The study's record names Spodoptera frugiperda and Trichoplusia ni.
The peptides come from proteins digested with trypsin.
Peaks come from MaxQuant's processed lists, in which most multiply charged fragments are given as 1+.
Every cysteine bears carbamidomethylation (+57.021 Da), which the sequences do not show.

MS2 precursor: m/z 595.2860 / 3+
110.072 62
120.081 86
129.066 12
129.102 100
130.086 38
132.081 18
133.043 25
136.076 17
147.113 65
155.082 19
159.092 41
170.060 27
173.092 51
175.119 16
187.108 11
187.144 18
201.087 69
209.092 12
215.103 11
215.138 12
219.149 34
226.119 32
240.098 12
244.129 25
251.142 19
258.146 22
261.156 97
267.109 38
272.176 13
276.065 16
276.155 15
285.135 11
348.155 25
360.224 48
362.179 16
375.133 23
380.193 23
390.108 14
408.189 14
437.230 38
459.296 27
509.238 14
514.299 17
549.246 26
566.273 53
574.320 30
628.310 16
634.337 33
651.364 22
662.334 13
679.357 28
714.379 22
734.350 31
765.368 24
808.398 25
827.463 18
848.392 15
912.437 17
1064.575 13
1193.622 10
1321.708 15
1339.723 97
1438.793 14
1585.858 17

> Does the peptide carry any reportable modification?
No, none to report.

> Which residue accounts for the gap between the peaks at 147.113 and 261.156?
The spacing comes out at 114.043. That corresponds to asparagine (N), residue mass 114.043.

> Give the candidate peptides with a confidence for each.
WLHEIEQNCDVVNK (0.99)

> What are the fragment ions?
129.102 -> y1-H2O; 261.156 -> y2; 147.113 -> y1; 110.072 -> Imm-H; 566.273 -> b4; 360.224 -> y3; 159.092 -> Imm-W; 437.230 -> b3; 130.086 -> y1-NH3; 734.350 -> y6; 574.320 -> y5; 679.357 -> b5; 459.296 -> y4; 244.129 -> y2-NH3; 133.043 -> Imm-C(cam); 808.398 -> b6; 375.133 -> internal CDV; 380.193 -> internal LHE; 651.364 -> a5; 848.392 -> y7; 390.108 -> internal NCD; 509.238 -> internal HEIE; 272.176 -> a2

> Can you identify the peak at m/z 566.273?
Assignment for m/z 566.273: b4, i.e. the first 4 residues (WLHE), charge 1+.